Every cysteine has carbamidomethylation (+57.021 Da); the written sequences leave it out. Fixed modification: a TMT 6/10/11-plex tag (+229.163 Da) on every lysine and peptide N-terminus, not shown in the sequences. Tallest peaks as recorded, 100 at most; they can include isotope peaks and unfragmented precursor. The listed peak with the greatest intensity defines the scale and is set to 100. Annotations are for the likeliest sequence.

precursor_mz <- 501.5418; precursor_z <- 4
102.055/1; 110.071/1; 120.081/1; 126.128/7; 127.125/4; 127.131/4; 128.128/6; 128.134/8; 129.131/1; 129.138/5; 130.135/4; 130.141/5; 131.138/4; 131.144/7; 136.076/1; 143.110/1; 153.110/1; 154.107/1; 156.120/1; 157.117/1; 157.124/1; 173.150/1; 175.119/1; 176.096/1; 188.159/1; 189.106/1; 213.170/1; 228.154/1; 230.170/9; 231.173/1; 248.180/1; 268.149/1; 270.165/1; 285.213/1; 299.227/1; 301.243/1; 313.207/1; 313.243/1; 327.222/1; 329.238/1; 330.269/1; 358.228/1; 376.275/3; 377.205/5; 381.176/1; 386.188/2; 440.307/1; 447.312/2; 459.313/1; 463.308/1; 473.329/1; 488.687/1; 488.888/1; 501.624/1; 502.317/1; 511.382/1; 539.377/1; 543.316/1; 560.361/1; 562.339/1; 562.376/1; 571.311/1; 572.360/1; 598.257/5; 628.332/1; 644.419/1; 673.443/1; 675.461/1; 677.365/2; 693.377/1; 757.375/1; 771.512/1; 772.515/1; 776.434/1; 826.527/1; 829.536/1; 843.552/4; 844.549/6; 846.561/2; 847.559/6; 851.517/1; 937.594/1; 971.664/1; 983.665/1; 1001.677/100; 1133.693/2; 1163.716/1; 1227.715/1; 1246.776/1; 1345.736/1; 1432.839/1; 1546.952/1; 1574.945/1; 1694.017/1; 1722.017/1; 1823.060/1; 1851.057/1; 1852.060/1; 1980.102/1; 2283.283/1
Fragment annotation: 376.275: y1 +K; 447.312: y2 +A; 562.339: y3 +D; 677.365: y4 +D; 776.434: y5 +V; 1133.693: y6 +K; 1246.776: y7 +I; 1432.839: y9 +GE; 377.205: b1 +M[+15.9949]; 571.311: b3 +PP; 628.332: b4 +G; 757.375: b5 +E; 1227.715: b7 +IK; 693.377: b5-CH4SO; 1163.716: b7-CH4SO; 543.316: a3; 102.055: immonium E; 230.170: whole tag; 126.128: reporter ion; 127.125: reporter ion; 127.131: reporter ion; 128.128: reporter ion; 128.134: reporter ion; 129.131: reporter ion; 129.138: reporter ion; 130.135: reporter ion; 130.141: reporter ion; 131.138: reporter ion; 131.144: reporter ion; 231.173: whole tag isotope
Ranking:
1. M[+15.9949]PPGEIKVDDAK - 0.90
PTMs: oxidation on M1
Chemical formula: C80[13C]12H154N17[15N]3O26S
Precursor error: +0.2 ppm
Intensity explained: 34%
Cleavages seen: 10 of 11
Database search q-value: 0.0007
Residues the ladder does not order: none

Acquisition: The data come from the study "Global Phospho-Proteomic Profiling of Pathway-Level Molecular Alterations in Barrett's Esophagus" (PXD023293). Source organism: Homo sapiens. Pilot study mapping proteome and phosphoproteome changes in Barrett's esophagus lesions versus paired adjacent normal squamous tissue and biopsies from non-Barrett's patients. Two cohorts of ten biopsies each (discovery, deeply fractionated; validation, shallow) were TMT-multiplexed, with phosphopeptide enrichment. Sample conditions: material: esophageal biopsy; multiplexed: Barrett's esophagus, paired adjacent normal and non-Barrett's control biopsies. The sample was digested using trypsin. The peptides were measured on Q Exactive HF-X. These are deconvoluted peaks, so an ion of higher charge, the precursor included, can appear at its 1+ m/z.